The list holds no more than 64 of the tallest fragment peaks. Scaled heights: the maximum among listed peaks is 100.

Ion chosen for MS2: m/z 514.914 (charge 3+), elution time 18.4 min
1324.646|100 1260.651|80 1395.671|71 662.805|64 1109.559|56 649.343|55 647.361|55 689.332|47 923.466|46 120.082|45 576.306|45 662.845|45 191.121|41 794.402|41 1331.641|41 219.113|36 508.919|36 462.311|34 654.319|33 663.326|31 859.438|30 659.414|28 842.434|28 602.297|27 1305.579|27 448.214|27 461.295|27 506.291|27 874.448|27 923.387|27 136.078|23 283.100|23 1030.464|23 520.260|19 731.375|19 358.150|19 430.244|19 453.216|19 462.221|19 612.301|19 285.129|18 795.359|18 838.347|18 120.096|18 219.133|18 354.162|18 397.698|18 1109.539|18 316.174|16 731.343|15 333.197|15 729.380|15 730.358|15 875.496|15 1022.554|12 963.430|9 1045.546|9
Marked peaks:
mz,ion
461.295,y4
576.306,y5 +D
647.361,y6 +A
794.402,y7 +M(+15.99)
397.698,y7++
923.466,y8 +E
462.221,y8++
1109.539,y10 +SV
612.301,y11++ +N
1324.646,y12 +T
662.805,y12++
1395.671,y13 +A
219.113,b2 +FA
859.438,y8-CH4SO
453.216,y8-H2O++
1045.546,y10-CH4SO
654.319,y12-NH3++
689.332,y13-H2O++
602.297,b6-H2O
731.343,b7-H2O
191.121,a2
508.919,precursor-H2O+++
120.082,imm F
Proposed sequence: FATNSVEM(+15.99)ADGTRK
ID confidence: firm, 99%
Formula: C63H103N19O24S
Calculated mass: 1541.7144 Da
Backbone bonds with an ion: 9 of 13
Order not fixed by the main ion series: S5-V6, G11-K14

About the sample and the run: Species listed for the study: Arabidopsis thaliana and Zea mays. The protease used was trypsin. These spectra were measured on TripleTOF 5600.